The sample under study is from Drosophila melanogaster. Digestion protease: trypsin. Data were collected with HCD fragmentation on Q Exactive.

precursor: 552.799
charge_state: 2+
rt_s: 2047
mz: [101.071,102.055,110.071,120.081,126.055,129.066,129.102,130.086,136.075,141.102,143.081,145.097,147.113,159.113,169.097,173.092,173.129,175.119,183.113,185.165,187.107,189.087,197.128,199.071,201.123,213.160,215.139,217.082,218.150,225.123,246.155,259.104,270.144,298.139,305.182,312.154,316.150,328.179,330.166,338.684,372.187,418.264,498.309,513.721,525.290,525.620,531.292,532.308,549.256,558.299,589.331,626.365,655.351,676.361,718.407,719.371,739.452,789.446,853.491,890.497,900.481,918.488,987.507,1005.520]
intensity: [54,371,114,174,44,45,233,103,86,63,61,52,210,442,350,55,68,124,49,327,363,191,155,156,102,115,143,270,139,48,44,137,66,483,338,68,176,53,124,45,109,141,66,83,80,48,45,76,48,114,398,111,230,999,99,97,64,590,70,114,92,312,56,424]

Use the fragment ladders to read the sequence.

Precursor at m/z 552.799 and 2+, hence neutral mass 1103.583 Da.

y series from the C-terminal end, starting value H2O + H+ (19.018):
y1 147.113: +128.095 = K
y2 218.150: +71.037 = A
y3 305.182: +87.032 = S
y4 418.264: +113.082 = L/I
y5 532.308: +114.044 = N
y6 589.331: +57.023 = G
y7 676.361: +87.030 = S
y8 789.446: +113.085 = L/I
y9 918.488: +129.042 = E
y10 1005.520: +87.032 = S
Remainder from the last y ion to MH+: 99.07 = V

The b series goes from the N-terminus, and its starting value is a proton (1.007):
b2 187.107: +186.100 = a gap consistent with S + V
b3 316.150: +129.043 = E

The peptide that matches is VSELSGNLSAK, with a calculated mass of 1103.582 Da. These steps cannot tell L from I.

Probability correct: 99%
Fragment matches: 102.055 imm E | 129.102 y1-H2O | 130.086 y1-NH3 | 147.113 y1 | 159.113 a2 | 169.097 b2-H2O | 187.107 b2 | 189.087 internal-SE-CO | 199.071 internal-SE-H2O | 201.123 y2-NH3 | 217.082 internal-SE | 218.150 y2 | 259.104 internal-SGN | 298.139 b3-H2O | 305.182 y3 | 312.154 internal-SEL-H2O | 316.150 b3 | 330.166 internal-SEL | 338.684 y7^2 | 372.187 internal-LSGN | 418.264 y4 | 532.308 y5 | 589.331 y6 | 676.361 y7 | 789.446 y8 | 900.481 y9-H2O | 918.488 y9 | 987.507 y10-H2O | 1005.520 y10